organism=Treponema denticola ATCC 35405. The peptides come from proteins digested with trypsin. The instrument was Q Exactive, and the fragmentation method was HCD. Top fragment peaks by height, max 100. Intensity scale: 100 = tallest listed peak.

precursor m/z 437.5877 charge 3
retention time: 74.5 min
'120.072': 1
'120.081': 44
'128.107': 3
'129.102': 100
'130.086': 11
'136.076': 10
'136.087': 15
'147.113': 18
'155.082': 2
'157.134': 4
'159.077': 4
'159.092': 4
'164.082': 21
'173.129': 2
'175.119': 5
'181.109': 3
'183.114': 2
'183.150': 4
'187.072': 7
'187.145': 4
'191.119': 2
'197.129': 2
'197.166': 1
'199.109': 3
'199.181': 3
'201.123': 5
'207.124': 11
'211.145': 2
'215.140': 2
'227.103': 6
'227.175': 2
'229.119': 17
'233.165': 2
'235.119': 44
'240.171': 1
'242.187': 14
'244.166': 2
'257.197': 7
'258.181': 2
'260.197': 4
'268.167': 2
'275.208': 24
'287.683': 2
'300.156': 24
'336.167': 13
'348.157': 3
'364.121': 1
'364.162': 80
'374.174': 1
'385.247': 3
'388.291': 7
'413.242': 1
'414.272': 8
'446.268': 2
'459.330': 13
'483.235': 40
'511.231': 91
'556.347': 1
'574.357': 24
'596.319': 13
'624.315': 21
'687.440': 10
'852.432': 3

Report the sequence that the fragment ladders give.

The precursor ion (m/z 437.5877, charge 3+) has a neutral mass of 1309.741 Da.

With water plus a proton (19.018) as the starting point, the y ladder from the C-terminus reads:
y1 147.113: +128.095 = K
y2 275.208: +128.095 = K
y3 388.291: +113.083 = L/I
y4 459.330: +71.039 = A
y5 574.357: +115.027 = D
y6 687.440: +113.083 = L/I
From the last y ion up to MH+: 623.31 = a gap, left open

b-ion series, N-terminus onward, starting at 1.007 (a proton):
b1 164.082: +163.075 = possibly Y
b2 235.119: +71.037 = A
b3 364.162: +129.043 = E
b4 511.231: +147.069 = F
b5 624.315: +113.084 = L/I
b7 852.432: +228.117 = a gap (could be D + L/I, or E + V, in either order)

Partial sequence: <163.075>AEFLLDALKK. Read L as L or I.

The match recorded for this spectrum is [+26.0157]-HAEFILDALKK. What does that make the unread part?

[+26.0157]-H accounts for the 163.075 gap (calc. 163.075).
The whole peptide comes to 1309.739 Da, against 1309.741 measured.

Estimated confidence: 85%
Peak identities:
ion	m/z
Imm-F	120.081
y1-H2O	129.102
y1-NH3	130.086
a1	136.087
y1	147.113
internal DA-CO	159.077
b1	164.082
internal DA	187.072
internal IL-CO	199.181
internal LD-CO	201.123
a2	207.124
internal IL	227.175
internal LD	229.119
b2	235.119
internal LK	242.187
y2-H2O	257.197
y2-NH3	258.181
y2	275.208
y5++	287.683
internal LDA	300.156
a3	336.167
internal AEF	348.157
b3	364.162
y3	388.291
internal ILDA	413.242
y4	459.330
a4	483.235
b4	511.231
y5-H2O	556.347
y5	574.357
a5	596.319
b5	624.315
y6	687.440
b7	852.432